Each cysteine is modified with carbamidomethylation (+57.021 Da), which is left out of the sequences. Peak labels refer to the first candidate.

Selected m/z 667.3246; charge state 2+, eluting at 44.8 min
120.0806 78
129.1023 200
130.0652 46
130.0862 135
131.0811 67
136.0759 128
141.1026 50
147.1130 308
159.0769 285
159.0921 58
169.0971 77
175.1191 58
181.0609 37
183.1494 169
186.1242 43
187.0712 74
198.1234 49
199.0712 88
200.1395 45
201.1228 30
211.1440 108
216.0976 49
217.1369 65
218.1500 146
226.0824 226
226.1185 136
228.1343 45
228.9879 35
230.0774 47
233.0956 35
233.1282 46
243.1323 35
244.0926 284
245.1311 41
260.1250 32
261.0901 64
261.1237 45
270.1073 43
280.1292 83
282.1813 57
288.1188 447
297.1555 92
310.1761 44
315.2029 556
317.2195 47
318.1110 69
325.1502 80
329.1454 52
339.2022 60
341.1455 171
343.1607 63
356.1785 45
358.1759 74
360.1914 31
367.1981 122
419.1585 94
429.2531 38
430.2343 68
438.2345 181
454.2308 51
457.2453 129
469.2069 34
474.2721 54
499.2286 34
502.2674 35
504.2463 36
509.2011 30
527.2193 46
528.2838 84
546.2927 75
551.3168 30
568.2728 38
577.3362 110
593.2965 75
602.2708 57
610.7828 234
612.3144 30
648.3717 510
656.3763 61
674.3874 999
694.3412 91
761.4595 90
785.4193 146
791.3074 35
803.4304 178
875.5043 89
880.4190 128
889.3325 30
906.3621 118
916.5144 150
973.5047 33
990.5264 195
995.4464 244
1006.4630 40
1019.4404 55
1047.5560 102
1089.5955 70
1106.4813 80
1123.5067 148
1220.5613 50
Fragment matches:
y1+ +K 147.1130
y2+ +A 218.1500
y3+ +P 315.2029
y4+ +D 430.2343
y5+ +Y 593.2965
y6+ +T 694.3412
y7+ +W 880.4190
y8+ +D 995.4464
y9+ +Q 1123.5067
y10+ +P 1220.5613
y10++ 610.7828
b2+ +LP 211.1440
b3+ +Q 339.2022
b4+ +D 454.2308
b8+ 1019.4404
y1-H2O+ 129.1023
y1-NH3+ 130.0862
y2-H2O+ 200.1395
y2-NH3+ 201.1228
y9-NH3+ 1106.4813
y10-NH3++ 602.2708
a2+ 183.1494
PQD internal 341.1455
Y immonium 136.0759
W immonium 159.0921
Rank 1: LPQDWTYDPAK (confident, 99%)
Calculated monoisotopic mass: 1332.6350 Da
Bond coverage: 10 of 10
Residues the ladder does not order: none

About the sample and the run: The sample: organism: Metallosphaera javensis; material: whole cells; treatment: none (host monoculture). Proteolysis: trypsin. The spectra come from Orbitrap Exploris 480, and fragmentation was by HCD.